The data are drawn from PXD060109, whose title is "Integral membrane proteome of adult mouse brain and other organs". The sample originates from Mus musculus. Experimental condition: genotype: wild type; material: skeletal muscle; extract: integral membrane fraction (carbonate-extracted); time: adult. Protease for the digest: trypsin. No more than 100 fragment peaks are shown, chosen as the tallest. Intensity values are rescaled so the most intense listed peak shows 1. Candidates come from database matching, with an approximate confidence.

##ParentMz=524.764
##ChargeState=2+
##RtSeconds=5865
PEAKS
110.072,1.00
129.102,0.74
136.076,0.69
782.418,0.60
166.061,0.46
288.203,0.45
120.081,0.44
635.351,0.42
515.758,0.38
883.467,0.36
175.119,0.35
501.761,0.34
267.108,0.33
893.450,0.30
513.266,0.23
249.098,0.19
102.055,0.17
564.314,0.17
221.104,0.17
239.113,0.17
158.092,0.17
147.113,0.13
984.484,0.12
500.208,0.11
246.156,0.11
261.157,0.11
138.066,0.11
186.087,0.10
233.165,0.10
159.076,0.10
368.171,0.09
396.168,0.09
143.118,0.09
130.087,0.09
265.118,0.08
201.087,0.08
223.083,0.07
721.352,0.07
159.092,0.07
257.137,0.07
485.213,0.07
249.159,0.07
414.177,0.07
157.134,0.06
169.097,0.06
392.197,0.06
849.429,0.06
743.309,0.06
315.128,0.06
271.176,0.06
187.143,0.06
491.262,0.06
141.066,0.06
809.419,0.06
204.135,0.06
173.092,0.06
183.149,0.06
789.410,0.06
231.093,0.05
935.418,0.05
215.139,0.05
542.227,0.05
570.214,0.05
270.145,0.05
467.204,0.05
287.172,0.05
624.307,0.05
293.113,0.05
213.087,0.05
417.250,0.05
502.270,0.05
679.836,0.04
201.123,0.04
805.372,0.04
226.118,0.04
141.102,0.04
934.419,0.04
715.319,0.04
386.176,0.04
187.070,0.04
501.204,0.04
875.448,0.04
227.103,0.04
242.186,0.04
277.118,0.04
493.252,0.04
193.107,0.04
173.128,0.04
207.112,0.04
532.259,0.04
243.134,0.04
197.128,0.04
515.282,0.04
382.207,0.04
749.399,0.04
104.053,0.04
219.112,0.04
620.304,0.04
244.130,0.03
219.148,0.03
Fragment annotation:
- 175.119: y1
- 288.203: y2
- 417.250: y3
- 564.314: y4
- 635.351: y5
- 782.418: y6
- 883.467: y7
- 166.061: b1
- 267.108: b2
- 414.177: b3
- 485.213: b4
- 158.092: y1-NH3
- 271.176: y2-NH3
- 249.098: b2-H2O
- 396.168: b3-H2O
- 467.204: b4-H2O
- 743.309: b6-H2O
- 138.066: a1
- 239.113: a2
- 515.758: prec-H2O^2
- 215.139: internal EL-CO
- 219.112: internal FA
- 243.134: internal EL
- 277.118: internal FE
- 102.055: Imm-E
- 110.072: Imm-H
- 120.081: Imm-F
Possible sequences:
  [Formyl]-HTFAFELR (0.90)
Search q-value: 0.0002
Protein match: Mast cell carboxypeptidase A (Cpa3, P15089)
Location: 373-380
Protein's organism: Mus musculus
Measured neutral mass: 1047.513 Da
Stretches of unproven order: none